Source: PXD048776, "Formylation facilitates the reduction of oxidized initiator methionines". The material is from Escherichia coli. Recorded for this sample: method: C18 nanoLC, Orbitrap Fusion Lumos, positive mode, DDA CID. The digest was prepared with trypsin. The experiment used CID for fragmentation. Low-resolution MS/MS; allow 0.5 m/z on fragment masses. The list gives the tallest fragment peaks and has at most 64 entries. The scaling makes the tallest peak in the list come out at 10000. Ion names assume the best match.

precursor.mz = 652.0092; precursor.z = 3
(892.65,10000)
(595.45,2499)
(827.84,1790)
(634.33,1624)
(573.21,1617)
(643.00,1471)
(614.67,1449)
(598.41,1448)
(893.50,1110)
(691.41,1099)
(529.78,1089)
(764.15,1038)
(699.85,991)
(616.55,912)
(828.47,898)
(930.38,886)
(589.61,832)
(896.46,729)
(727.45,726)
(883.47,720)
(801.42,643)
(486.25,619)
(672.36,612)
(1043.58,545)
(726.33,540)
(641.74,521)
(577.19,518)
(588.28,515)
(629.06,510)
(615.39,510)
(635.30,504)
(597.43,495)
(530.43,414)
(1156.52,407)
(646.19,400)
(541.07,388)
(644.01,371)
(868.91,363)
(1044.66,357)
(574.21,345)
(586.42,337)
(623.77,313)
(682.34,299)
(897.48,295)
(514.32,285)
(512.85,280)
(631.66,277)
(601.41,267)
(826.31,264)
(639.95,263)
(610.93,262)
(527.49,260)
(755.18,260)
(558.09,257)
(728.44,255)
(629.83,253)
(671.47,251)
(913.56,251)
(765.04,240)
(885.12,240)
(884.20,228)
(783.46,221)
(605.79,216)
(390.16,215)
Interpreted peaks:
m/z 512.85: b10++
m/z 529.78: y9++
m/z 573.21: y5
m/z 574.21: y5 isotope
m/z 586.42: y10++
m/z 589.61: y16-H2O+++ or y16-NH3+++
m/z 595.45: y16+++
m/z 614.67: y11++
m/z 672.36: y6
m/z 691.41: b13++
m/z 699.85: y13++
m/z 726.33: b7
m/z 764.15: y14++
m/z 783.46: b8
m/z 801.42: y7
m/z 827.84: y15++
m/z 868.91: b16++
m/z 892.65: y16++
m/z 896.46: b9
m/z 897.48: b9 isotope
m/z 930.38: y8
ID: AVEQQVAGLKEEVPEEAK
Conf.: firm
PTMs: none; Elemental formula: C84H140N22O31; Share of listed intensity explained: 57%; Backbone bonds with an ion: 12 of 17; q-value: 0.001; Organism: Escherichia coli; Observed mass: 1953.006 Da; Residues whose order the peaks leave open: A1-V2, V6-A7, P14-E16, A17-K18